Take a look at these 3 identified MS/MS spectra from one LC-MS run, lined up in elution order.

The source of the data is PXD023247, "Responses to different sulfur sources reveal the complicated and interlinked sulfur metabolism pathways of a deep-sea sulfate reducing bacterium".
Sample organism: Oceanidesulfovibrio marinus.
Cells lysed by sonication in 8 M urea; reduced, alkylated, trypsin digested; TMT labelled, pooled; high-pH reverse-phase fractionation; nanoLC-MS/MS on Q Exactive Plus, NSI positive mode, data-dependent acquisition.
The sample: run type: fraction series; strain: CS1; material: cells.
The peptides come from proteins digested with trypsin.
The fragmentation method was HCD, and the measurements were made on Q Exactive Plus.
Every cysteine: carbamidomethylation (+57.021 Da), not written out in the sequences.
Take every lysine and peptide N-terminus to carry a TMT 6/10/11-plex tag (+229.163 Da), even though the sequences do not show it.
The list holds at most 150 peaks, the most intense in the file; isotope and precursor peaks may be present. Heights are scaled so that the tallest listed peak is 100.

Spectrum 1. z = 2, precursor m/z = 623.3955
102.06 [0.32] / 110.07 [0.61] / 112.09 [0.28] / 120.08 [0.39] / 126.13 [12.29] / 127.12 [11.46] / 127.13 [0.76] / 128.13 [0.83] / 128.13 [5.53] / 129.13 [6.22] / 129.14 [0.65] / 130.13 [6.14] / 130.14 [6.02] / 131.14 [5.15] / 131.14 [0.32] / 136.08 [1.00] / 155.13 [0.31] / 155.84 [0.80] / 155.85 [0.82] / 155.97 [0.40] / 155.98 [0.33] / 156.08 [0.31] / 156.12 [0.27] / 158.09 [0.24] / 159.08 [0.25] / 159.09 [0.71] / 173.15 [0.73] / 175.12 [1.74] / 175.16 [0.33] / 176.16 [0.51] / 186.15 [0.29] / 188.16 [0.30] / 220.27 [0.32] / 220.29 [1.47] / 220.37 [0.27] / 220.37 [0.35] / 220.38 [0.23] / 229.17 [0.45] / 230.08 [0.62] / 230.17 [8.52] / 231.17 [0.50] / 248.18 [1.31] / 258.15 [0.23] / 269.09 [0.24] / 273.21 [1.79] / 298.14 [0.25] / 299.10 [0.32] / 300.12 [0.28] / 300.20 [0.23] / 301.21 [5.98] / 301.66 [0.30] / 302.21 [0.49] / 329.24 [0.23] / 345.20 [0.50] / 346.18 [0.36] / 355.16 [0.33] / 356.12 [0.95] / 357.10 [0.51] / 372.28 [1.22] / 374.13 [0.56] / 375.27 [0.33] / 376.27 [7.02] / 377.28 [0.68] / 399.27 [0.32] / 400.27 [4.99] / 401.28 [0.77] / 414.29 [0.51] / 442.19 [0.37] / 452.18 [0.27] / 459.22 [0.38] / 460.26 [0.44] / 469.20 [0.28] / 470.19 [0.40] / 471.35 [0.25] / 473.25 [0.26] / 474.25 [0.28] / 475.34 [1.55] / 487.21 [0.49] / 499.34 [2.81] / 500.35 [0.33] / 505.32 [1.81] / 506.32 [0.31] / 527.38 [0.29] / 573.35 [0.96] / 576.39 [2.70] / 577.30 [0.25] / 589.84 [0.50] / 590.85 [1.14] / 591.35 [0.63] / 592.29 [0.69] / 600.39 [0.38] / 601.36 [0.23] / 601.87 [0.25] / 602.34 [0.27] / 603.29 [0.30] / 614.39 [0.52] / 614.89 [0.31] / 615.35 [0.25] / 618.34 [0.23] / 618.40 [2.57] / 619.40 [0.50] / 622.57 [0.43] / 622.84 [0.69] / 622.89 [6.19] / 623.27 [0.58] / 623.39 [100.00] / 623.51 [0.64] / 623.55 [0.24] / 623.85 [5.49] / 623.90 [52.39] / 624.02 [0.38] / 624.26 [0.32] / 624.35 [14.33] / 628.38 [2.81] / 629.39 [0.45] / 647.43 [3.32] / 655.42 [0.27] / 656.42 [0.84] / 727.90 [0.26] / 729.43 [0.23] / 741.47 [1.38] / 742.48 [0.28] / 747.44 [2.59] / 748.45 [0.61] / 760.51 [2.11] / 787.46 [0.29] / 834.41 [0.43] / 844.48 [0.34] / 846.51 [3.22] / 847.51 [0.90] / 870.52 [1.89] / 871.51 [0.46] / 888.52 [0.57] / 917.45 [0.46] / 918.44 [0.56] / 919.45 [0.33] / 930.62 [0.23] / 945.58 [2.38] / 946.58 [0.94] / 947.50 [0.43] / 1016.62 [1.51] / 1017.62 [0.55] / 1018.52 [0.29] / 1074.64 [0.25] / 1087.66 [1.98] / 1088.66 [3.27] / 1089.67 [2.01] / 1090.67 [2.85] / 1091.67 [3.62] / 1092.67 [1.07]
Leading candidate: AVVELEK
Posterior probability: 99%
Alternative assignments: n/a
Mods: only the fixed ones | Calculated mass: 1244.7746 Da | Explained intensity: 60% | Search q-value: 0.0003 | Measured neutral mass: 1244.776 Da
What each peak is: y1 (376.27), y2 (505.32), y3 (618.40), y4 (747.44), y5 (846.51), y6 (945.58), b1 (301.21), b2 (400.27), b3 (499.34), b4 (628.38), b5 (741.47), b6 (870.52), y3-H2O (600.39), y4-H2O (729.43), a1 (273.21), a2 (372.28), a3 (471.35), precursor-H2O²⁺ (614.39), precursor²⁺ (623.39), E immonium (102.06), intact tag (230.17), tag reporter (126.13), tag reporter (127.12), tag reporter (127.13), tag reporter (128.13), tag reporter (128.13), tag reporter (129.13), tag reporter (129.14), tag reporter (130.13), tag reporter (130.14), tag reporter (131.14), tag reporter (131.14), intact tag isotope (231.17), b1 isotope (302.21), y1 isotope (377.28), b2 isotope (401.28), b3 isotope (500.35), y2 isotope (506.32), precursor-H2O²⁺ isotope (614.89), y3 isotope (619.40), b4 isotope (629.39), y4 isotope (748.45), y5 isotope (847.51), b6 isotope (871.51), y6 isotope (946.58)
Apparently also in the isolation window: ALLEMGTQR, 2+, precursor 624.35. Ions: y1 (175.12), b2 (414.29), b3 (527.38), y5 (592.29), b4 (656.42), b5 (787.46), y7 (834.41), b6 (844.48), y8 (947.50)

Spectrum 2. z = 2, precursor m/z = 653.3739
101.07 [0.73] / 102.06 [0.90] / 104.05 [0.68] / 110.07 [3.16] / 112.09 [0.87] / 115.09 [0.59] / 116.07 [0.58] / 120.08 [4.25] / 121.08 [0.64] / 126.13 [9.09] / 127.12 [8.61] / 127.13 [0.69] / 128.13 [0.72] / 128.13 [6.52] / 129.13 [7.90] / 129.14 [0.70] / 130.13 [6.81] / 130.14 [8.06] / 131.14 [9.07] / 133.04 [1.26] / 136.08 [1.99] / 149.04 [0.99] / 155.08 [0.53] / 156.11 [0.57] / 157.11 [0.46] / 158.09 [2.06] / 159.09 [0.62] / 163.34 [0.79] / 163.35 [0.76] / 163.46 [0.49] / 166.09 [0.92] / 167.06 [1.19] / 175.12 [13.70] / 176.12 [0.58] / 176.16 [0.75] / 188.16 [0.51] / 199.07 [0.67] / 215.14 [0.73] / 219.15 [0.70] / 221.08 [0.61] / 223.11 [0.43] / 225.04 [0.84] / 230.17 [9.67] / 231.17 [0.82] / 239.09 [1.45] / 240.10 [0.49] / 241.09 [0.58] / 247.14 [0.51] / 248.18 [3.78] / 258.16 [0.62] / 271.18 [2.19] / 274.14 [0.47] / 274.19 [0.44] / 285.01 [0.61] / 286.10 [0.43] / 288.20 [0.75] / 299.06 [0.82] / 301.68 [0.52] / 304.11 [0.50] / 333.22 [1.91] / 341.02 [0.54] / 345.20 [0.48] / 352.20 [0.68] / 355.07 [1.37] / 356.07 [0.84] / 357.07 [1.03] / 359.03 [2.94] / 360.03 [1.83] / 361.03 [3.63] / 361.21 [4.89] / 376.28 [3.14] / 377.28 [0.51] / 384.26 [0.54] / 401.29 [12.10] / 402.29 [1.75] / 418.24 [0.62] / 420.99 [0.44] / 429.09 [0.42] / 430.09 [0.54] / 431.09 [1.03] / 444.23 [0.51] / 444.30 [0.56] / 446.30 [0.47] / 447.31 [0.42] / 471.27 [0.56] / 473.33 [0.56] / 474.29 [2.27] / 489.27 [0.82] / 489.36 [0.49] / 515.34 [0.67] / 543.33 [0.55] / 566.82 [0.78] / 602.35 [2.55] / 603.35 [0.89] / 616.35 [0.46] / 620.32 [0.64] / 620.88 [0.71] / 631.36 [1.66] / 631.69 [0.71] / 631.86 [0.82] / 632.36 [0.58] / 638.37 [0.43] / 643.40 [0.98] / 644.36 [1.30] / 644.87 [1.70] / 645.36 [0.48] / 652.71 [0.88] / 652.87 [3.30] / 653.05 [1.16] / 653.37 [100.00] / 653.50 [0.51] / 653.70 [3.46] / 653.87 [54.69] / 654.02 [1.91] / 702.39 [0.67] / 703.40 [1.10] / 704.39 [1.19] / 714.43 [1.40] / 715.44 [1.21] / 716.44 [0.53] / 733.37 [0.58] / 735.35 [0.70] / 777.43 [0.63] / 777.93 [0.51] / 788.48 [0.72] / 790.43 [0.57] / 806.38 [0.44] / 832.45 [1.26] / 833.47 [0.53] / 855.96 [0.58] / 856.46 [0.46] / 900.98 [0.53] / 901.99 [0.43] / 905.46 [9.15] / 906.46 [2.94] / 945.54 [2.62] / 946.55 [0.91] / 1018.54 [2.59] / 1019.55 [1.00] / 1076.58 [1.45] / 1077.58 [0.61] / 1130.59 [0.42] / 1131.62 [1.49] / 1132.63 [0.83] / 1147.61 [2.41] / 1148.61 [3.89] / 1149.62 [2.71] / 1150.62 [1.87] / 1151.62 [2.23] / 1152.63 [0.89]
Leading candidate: MLQTSDLLR
Posterior probability: 99%
Alternative assignments: n/a
Mods: only the fixed ones | Calculated mass: 1304.7325 Da | Explained intensity: 74% | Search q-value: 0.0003 | Measured neutral mass: 1304.733 Da
What each peak is: y1 (175.12), y2 (288.20), y3 (401.29), y6 (704.39), y7 (832.45), y8 (945.54), b1 (361.21), b2 (474.29), b3 (602.35), b4 (703.40), b5 (790.43), b6 (905.46), b7 (1018.54), b8 (1131.62), y1-H2O (157.11), y1-NH3 (158.09), y2-NH3 (271.18), y3-NH3 (384.26), a1 (333.22), a2 (446.30), precursor-NH3²⁺ (644.87), precursor²⁺ (653.37), int(TSD-H2O) (286.10), int(TSD) (304.11), Q immonium (101.07), M immonium (104.05), R-NH3 immonium (112.09), intact tag (230.17), tag reporter (126.13), tag reporter (127.12), tag reporter (127.13), tag reporter (128.13), tag reporter (128.13), tag reporter (129.13), tag reporter (129.14), tag reporter (130.13), tag reporter (130.14), tag reporter (131.14), y1 isotope (176.12), intact tag isotope (231.17), y3 isotope (402.29), b3 isotope (603.35), precursor²⁺ isotope (653.87), b6 isotope (906.46), y8 isotope (946.55), b7 isotope (1019.55), b8 isotope (1132.63)

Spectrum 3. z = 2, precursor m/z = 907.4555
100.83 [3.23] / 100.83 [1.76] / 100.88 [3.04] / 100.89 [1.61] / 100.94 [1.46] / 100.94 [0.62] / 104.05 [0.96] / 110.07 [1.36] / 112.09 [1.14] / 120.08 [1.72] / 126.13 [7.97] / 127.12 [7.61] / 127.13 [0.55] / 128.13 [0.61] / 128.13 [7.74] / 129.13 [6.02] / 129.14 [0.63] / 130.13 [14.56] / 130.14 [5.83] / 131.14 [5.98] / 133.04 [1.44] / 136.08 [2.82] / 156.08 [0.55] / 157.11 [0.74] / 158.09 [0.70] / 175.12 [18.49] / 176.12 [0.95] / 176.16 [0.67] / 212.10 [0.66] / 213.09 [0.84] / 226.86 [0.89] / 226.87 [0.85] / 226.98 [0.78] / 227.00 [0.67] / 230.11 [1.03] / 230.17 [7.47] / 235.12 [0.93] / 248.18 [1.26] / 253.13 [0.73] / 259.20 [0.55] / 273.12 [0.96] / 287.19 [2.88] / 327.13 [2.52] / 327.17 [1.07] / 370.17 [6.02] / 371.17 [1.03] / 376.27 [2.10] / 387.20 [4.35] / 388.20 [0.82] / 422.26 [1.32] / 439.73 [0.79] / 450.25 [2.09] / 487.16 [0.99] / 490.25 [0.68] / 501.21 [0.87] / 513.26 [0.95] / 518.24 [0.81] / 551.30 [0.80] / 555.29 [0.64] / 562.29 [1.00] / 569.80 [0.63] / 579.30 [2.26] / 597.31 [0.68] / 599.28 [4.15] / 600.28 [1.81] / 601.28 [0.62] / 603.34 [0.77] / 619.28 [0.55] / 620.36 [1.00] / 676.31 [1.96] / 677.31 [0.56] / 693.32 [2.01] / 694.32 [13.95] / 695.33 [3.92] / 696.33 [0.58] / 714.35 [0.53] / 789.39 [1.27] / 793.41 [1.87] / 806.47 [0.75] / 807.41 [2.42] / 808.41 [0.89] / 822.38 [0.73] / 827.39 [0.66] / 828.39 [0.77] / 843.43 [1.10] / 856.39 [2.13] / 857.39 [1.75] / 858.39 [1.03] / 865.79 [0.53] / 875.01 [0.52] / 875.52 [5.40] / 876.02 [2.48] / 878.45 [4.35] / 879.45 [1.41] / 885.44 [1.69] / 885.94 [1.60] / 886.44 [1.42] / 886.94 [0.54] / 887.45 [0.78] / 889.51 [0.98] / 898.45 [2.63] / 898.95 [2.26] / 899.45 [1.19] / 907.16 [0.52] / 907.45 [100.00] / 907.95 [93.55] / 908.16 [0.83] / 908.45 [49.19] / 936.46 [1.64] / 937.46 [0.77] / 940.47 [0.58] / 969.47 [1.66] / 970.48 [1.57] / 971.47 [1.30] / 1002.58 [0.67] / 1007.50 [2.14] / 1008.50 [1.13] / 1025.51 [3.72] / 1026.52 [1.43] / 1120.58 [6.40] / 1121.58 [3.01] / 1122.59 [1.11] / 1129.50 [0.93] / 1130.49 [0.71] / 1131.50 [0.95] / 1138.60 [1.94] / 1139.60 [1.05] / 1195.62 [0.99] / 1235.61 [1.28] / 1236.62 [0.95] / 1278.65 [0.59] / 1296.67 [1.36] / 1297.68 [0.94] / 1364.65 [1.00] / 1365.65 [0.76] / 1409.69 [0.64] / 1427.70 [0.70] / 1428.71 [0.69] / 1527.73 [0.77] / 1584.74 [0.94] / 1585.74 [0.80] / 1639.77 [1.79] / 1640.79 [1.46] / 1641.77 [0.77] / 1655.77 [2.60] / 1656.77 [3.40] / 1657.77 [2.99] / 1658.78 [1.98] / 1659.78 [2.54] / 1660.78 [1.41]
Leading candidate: GYEDIAFLGTMPDR
Posterior probability: 99%
Alternative assignments: n/a
Mods: only the fixed ones | Calculated mass: 1812.8919 Da | Explained intensity: 81% | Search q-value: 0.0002 | Measured neutral mass: 1812.896 Da
What each peak is: y1 (175.12), y3 (387.20), y4 (518.24), y5 (619.28), y6 (676.31), y7 (789.39), y8 (936.46), y9 (1007.50), y10 (1120.58), y11 (1235.61), y12 (1364.65), y13 (1527.73), b1 (287.19), b2 (450.25), b3 (579.30), b4 (694.32), b5 (807.41), b6 (878.45), b7 (1025.51), b8 (1138.60), b9 (1195.62), b10 (1296.67), b11 (1427.70), b13 (1639.77), y1-H2O (157.11), y1-NH3 (158.09), y2-NH3 (273.12), y3-NH3 (370.17), y4-NH3 (501.21), b10-H2O (1278.65), b11-H2O (1409.69), a1 (259.20), a2 (422.26), a3 (551.30), precursor-H2O²⁺ (898.45), precursor²⁺ (907.45), int(PD) (213.09), M immonium (104.05), R-NH3 immonium (112.09), F immonium (120.08), Y immonium (136.08), intact tag (230.17), tag reporter (126.13), tag reporter (127.12), tag reporter (127.13), tag reporter (128.13), tag reporter (128.13), tag reporter (129.13), tag reporter (129.14), tag reporter (130.13), tag reporter (130.14), tag reporter (131.14), y1 isotope (176.12), y3-NH3 isotope (371.17), y3 isotope (388.20), y6 isotope (677.31), b4 isotope (695.33), b4 2nd isotope (696.33), b5 isotope (808.41), b6 isotope (879.45), precursor-H2O²⁺ isotope (898.95), precursor-H2O²⁺ 2nd isotope (899.45), precursor²⁺ isotope (907.95), precursor²⁺ 2nd isotope (908.45), y8 isotope (937.46), y9 isotope (1008.50), b7 isotope (1026.52), y10 isotope (1121.58), y10 2nd isotope (1122.59), b8 isotope (1139.60), y11 isotope (1236.62), b10 isotope (1297.68), y12 isotope (1365.65), b11 isotope (1428.71), b13 isotope (1640.79)